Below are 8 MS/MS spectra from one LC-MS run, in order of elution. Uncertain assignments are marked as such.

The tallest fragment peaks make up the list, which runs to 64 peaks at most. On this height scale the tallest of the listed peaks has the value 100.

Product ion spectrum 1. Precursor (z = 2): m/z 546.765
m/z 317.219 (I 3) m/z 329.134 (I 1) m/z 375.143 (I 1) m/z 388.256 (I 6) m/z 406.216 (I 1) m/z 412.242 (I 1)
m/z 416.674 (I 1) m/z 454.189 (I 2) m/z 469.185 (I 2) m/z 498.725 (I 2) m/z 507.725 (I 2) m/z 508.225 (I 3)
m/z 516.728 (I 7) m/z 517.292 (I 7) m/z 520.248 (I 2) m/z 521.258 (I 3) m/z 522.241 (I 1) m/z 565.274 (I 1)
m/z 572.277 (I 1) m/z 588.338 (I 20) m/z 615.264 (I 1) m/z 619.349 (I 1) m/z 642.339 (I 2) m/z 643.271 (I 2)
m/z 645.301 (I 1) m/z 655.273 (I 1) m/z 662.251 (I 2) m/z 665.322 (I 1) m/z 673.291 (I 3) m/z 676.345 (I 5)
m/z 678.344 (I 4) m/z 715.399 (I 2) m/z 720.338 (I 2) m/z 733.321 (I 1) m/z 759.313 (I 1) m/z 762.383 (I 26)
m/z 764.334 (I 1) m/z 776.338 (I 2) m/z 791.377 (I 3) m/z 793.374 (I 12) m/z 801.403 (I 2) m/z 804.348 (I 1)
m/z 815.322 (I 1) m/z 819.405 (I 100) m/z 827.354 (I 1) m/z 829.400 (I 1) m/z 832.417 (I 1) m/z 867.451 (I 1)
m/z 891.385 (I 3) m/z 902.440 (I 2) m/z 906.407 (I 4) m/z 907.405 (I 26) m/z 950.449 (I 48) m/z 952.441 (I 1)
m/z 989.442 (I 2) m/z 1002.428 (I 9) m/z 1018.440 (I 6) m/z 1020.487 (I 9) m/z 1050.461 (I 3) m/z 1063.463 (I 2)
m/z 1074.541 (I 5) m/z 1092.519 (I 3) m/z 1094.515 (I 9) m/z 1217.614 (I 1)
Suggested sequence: AAMGC[Propionamide]AEAGLK
Chance of being right: 75%
Not ruled out: none of these, probability 25%
Measured neutral mass: 1091.515 Da
Peak labels:
- 819.405: y8
- 950.449: y9
- 762.383: y7
- 588.338: y6
- 388.256: y4
- 1092.519: precursor
- 317.219: y3
- 815.322: b9-H2O

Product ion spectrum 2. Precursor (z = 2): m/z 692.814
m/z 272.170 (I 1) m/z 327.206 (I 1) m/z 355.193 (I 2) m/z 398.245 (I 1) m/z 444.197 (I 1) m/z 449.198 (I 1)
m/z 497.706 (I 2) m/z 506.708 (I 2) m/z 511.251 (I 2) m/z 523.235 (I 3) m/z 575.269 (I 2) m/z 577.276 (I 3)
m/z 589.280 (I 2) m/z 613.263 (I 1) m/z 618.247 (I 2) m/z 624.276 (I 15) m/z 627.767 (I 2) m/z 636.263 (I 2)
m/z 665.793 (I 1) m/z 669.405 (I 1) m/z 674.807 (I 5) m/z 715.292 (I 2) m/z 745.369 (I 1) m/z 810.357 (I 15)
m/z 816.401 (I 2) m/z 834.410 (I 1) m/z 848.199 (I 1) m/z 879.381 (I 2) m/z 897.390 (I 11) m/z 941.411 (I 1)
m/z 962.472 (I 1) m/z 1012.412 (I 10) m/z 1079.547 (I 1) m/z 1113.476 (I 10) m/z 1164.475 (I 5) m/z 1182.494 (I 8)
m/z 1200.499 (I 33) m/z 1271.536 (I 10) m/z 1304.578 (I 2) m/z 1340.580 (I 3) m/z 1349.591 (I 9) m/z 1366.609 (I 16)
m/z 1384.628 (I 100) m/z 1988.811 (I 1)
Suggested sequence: IASTDSWTC[Propionamide]SSR
Chance of being right: 70%
Not ruled out: none of these, probability 30%
Measured neutral mass: 1383.613 Da
Peak labels:
- 1200.499: y10
- 624.276: y5
- 810.357: y6
- 897.390: y7
- 1271.536: y11
- 1012.412: y8
- 1113.476: y9
- 1182.494: y10-H2O
- 523.235: y4
- 355.193: b4-H2O
- 497.706: y8-H2O(2+)
- 575.269: b6
- 879.381: y7-H2O
- 636.263: y11(2+)
- 506.708: y8(2+)
- 627.767: y11-NH3(2+)
- 449.198: y7(2+)

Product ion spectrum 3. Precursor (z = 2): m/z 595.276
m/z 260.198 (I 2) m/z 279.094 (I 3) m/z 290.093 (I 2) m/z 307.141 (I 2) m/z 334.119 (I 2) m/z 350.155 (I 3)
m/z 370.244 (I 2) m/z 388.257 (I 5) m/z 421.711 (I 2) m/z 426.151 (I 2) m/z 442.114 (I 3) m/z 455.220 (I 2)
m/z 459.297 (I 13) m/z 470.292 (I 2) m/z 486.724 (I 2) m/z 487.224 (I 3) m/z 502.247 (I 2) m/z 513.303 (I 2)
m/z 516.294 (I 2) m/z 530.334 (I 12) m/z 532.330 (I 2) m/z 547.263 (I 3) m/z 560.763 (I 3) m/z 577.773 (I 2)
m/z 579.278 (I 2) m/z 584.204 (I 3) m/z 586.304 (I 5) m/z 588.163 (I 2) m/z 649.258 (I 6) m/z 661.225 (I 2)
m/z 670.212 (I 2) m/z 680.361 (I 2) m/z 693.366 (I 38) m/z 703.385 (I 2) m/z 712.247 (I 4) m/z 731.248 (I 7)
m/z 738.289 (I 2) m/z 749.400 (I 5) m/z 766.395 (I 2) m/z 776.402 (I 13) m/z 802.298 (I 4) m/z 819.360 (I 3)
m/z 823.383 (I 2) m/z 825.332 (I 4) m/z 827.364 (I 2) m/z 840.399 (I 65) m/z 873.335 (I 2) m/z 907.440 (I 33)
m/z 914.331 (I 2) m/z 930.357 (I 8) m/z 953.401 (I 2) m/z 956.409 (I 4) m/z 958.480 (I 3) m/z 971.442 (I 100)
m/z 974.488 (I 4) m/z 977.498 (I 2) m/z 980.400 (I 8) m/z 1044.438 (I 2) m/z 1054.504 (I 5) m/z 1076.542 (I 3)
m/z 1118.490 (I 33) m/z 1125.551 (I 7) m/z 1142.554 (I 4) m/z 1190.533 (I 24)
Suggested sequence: AFMM[Oxidation]M[Dioxidation]AAQIK
Chance of being right: 90%
Mods: oxidation on M4 and dioxidation on M5 | Bonds covered: 7 of 9 | Measured neutral mass: 1188.537 Da | Order taken from the database: A1-F2, I9-K10
Peak labels:
- 971.442: y8
- 840.399: y7
- 693.366: y6
- 907.440: y8-CH4SO
- 776.402: y7-CH4SO
- 459.297: y4
- 530.334: y5
- 930.357: b8
- 388.257: y3
- 802.298: b7
- 350.155: b3
- 442.114: int(MM[Oxidation]M[Dioxidation])
- 513.303: y5-NH3
- 260.198: y2
- 370.244: y3-H2O
- 426.151: int(FMM[Oxidation])

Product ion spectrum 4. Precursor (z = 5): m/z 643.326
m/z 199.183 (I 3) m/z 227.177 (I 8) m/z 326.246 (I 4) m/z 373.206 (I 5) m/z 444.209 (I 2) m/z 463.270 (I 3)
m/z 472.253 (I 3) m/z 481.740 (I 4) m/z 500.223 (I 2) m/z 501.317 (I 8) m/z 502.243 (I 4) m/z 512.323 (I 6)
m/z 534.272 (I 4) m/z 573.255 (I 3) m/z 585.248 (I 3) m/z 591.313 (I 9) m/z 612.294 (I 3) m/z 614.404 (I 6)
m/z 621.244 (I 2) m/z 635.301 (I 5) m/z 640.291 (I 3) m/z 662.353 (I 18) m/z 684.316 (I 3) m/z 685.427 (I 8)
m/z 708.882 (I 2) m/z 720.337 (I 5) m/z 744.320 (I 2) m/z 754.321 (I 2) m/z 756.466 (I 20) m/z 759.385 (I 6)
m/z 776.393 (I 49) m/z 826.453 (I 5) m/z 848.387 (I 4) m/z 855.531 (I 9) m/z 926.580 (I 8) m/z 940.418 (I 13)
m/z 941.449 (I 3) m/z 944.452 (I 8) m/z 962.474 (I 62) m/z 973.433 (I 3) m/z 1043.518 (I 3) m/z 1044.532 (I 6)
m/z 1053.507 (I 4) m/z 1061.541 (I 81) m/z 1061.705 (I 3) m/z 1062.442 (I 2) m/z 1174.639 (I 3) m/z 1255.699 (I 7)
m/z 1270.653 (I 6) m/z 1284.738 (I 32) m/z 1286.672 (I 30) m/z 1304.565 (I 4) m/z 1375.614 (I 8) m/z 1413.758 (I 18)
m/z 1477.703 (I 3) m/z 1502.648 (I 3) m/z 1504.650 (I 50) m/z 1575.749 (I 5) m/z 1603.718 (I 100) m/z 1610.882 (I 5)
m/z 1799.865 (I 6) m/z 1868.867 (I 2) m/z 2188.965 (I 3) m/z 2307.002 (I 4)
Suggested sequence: TESQHADAQAQHAEVPVSADDVAVAAIKPQ[Deamidated]K
Chance of being right: 60%
Not ruled out: none of these, probability 40%
Measured neutral mass: 3211.594 Da
Peak labels:
- 1603.718: b15
- 1504.650: b14
- 756.466: y7
- 1413.758: y14
- 855.531: y8
- 1375.614: b13
- 685.427: y6
- 926.580: y9
- 1255.699: y12
- 1799.865: b17
- 373.206: y3
- 1304.565: b12
- 744.320: b14-NH3(2+)
- 1868.867: b18-H2O

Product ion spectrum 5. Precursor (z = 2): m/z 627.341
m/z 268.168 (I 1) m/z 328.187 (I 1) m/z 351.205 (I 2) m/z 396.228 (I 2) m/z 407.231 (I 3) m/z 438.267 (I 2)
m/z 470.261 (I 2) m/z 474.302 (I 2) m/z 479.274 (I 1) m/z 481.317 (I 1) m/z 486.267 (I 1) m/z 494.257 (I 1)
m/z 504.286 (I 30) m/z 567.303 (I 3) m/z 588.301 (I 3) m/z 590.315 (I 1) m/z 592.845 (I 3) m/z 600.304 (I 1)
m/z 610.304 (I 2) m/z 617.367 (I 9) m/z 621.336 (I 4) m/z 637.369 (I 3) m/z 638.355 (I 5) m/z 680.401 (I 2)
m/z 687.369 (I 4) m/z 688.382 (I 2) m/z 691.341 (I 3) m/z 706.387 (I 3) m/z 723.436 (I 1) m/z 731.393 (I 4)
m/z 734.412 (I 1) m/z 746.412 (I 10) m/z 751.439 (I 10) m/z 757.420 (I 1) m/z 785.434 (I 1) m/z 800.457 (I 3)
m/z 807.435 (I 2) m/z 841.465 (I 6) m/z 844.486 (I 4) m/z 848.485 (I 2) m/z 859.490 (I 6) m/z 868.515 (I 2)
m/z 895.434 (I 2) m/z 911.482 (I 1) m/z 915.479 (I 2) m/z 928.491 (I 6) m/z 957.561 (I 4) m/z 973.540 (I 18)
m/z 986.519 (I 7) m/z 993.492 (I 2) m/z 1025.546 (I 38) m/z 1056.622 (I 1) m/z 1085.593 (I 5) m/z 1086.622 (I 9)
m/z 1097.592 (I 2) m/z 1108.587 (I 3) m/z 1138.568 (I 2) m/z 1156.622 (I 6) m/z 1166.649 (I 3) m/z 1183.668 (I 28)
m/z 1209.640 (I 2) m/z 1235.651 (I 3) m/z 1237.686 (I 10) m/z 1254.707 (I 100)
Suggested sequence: PAVADLVTENPK
Chance of being right: 90%
Mods: none | Bonds covered: 7 of 11 | Measured neutral mass: 1252.667 Da | Order taken from the database: T8-K12
Peak labels:
- 986.519: y9
- 1156.622: y11
- 1085.593: y10
- 687.369: y6
- 800.457: y7
- 588.301: y5
- 915.479: y8
- 993.492: b10-NH3
- 268.168: b3

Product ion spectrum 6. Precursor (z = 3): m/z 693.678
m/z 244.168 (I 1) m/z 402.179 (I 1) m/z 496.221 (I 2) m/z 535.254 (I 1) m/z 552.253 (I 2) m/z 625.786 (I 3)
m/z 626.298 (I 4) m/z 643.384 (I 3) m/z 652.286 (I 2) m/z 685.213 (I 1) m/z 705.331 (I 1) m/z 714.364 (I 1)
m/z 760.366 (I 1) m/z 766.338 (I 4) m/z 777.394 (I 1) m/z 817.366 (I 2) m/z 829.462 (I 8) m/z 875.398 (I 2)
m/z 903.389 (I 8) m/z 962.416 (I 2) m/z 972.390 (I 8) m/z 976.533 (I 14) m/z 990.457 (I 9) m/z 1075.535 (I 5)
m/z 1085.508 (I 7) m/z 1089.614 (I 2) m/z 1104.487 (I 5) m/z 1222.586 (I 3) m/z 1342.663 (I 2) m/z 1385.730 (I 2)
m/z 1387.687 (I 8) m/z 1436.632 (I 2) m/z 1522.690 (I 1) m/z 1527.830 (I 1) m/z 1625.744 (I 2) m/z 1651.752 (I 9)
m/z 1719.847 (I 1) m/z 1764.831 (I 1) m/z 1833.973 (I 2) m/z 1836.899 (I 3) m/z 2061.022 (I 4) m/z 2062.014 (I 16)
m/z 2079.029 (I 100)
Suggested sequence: FN[Ammonia-loss]GGGHVNHSIFWTNLAPK
Chance of being right: 55%
Not ruled out: FNGGGHVN[Ammonia-loss]HSIFWTNLAPK, probability 10%; none of these, probability 35%
Too few site-determining ions to place the modification firmly.
Measured neutral mass: 2078.012 Da
Peak labels for the leading candidate:
- 2079.029: precursor
- 976.533: y8
- 1651.752: b15
- 972.390: b10-H2O
- 903.389: b9
- 829.462: y7
- 1085.508: b11-H2O
- 766.338: b8
- 643.384: y6
- 625.786: b12(2+)
- 817.366: b15-H2O(2+)
- 1089.614: y9
- 552.253: b11(2+)
- 652.286: b7
- 875.398: a9
- 1436.632: b13
- 244.168: y2
- 402.179: int(WTN)
- 1764.831: b16
- 714.364: y12(2+)

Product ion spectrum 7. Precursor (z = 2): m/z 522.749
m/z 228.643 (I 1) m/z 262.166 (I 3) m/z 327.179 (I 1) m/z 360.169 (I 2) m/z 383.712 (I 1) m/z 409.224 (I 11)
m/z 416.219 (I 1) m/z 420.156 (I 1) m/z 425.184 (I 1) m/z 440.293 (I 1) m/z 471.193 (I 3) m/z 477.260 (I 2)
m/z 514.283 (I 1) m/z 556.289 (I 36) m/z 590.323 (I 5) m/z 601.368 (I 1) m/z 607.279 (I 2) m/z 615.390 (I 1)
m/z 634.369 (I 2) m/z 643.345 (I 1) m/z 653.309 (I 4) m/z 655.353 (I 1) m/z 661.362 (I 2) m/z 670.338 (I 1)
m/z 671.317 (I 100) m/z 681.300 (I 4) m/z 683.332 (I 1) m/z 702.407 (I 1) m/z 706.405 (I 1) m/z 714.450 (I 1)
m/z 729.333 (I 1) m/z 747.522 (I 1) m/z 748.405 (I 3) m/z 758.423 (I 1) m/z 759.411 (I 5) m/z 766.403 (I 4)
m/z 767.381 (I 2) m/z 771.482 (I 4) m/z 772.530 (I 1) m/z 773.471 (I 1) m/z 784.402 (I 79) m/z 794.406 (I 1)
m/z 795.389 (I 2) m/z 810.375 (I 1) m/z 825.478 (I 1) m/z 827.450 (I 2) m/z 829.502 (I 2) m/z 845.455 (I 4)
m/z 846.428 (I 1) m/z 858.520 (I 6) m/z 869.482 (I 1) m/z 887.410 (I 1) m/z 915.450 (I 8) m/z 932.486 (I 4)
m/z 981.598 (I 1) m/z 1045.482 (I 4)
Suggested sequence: EMIN[Deamidated]FFSR
Chance of being right: 99%
Mods: deamidation on N4 | Bonds covered: 5 of 7 | Measured neutral mass: 1043.483 Da | Order taken from the database: F6-R8
Peak labels:
- 671.317: y5
- 784.402: y6
- 556.289: y4
- 409.224: y3
- 915.450: y7
- 653.309: y5-H2O
- 471.193: b4-H2O
- 767.381: y6-NH3

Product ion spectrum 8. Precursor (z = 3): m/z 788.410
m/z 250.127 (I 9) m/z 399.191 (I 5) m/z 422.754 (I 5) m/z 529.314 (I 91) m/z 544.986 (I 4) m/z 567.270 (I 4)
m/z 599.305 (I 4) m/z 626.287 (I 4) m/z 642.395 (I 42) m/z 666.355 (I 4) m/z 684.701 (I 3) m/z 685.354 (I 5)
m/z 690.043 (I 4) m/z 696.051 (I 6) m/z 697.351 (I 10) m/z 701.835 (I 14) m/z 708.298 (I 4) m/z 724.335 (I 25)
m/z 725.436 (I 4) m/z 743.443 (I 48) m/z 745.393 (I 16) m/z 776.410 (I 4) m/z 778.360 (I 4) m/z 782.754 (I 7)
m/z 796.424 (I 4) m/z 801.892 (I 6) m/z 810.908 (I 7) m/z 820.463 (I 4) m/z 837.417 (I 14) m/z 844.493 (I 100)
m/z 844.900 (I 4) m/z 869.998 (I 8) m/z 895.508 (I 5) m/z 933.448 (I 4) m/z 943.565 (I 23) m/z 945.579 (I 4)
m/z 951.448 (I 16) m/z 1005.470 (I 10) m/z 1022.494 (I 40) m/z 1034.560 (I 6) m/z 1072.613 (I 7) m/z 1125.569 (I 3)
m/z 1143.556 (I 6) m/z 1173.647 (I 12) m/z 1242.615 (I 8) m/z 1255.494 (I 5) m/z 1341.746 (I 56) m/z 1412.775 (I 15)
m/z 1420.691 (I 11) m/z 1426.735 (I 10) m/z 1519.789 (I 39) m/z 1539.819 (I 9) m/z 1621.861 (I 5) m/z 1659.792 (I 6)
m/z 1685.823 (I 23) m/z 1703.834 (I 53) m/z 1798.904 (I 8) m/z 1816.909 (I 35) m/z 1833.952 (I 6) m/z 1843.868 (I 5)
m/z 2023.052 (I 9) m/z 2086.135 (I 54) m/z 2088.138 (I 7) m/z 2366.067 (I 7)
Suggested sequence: NYPSYVLNAPATEVTTLPSGLR
Chance of being right: 99%
Mods: none | Bonds covered: 13 of 21 | Measured neutral mass: 2362.208 Da | Order taken from the database: N1-Y2, P3-Y5, P10-A11, P18-R22
Peak labels:
- 844.493: y8
- 529.314: y5
- 1341.746: y13
- 2086.135: y20
- 1703.834: b16-H2O
- 743.443: y7
- 642.395: y6
- 1022.494: b9
- 1816.909: b17-H2O
- 724.335: b6
- 943.565: y9
- 951.448: b8
- 1412.775: y14
- 837.417: b7
- 1173.647: y11
- 1420.691: b13
- 1005.470: b9-NH3
- 869.998: y17(2+)
- 1072.613: y10
- 782.754: precursor-NH3(3+)
- 1034.560: y20-H2O(2+)
- 696.051: y20(3+)
- 1621.861: y16-H2O
- 399.191: int(PATE)
- 422.754: y8(2+)
- 599.305: int(PATEVT)
- 820.463: y16(2+)
- 933.448: b8-H2O
- 725.436: y7-H2O

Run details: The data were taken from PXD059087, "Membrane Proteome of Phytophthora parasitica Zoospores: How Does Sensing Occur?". Source organism: Phytophthora nicotianae. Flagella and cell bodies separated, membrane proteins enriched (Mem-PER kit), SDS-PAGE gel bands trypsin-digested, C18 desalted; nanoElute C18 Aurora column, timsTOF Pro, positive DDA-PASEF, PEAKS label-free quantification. Enzyme used for proteolysis: trypsin. The spectra were recorded on timsTOF Pro.